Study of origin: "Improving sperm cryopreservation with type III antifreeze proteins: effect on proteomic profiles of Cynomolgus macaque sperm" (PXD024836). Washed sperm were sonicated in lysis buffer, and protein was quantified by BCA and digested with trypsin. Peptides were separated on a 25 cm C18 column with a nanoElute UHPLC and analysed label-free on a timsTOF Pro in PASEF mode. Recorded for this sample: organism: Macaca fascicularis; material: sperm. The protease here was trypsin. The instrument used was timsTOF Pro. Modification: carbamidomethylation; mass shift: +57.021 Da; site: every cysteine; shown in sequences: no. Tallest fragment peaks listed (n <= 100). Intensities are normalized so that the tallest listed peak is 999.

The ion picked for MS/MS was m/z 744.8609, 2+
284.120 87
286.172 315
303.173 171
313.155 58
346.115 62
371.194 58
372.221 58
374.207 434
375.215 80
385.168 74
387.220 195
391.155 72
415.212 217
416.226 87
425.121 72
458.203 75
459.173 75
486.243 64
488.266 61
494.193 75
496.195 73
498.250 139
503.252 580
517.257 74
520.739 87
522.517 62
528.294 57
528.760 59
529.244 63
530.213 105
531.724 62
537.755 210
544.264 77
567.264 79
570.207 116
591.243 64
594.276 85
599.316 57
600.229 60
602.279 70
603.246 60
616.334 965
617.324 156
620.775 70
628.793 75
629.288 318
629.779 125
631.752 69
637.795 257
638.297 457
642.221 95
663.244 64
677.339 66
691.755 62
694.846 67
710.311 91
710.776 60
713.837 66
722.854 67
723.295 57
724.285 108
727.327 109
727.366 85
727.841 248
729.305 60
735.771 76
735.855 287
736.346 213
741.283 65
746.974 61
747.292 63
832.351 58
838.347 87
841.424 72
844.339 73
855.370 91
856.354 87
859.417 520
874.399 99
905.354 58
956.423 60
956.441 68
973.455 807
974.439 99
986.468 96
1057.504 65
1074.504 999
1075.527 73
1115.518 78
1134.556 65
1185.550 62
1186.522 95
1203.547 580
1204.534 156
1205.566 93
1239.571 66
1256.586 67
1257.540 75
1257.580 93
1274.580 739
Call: TIAETNNELEAQR (prob. 99%)
Elemental formula: C60H101N19O25
Calculated monoisotopic mass: 1487.7216 Da
Precursor error: -9.6 ppm
Share of listed intensity explained: 59%
Backbone bonds with an ion: 9 of 12
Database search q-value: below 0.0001
Neutral mass: 1487.707 Da
Cleavage: one end was not made by the enzyme
Residues whose order the peaks leave open: T1-I2, N7-E8, Q12-R13
Peak assignments:
ion	m/z
y2	303.173
y3	374.207
y4	503.252
y5	616.334
y7	859.417
y8	973.455
y9	1074.504
y9^2	537.755
y10	1203.547
y10^2	602.279
y11	1274.580
y11^2	637.795
b3	286.172
b4	415.212
b9	986.468
b10	1115.518
y6-H2O	727.366
y8-NH3	956.441
y9-NH3^2	529.244
y10-NH3	1186.522
y11-H2O^2	628.793
y11-NH3^2	629.288
b5-H2O	498.250
b8-H2O	855.370
b8-NH3	856.354
a4	387.220
prec-H2O^2	735.855
prec-NH3^2	736.346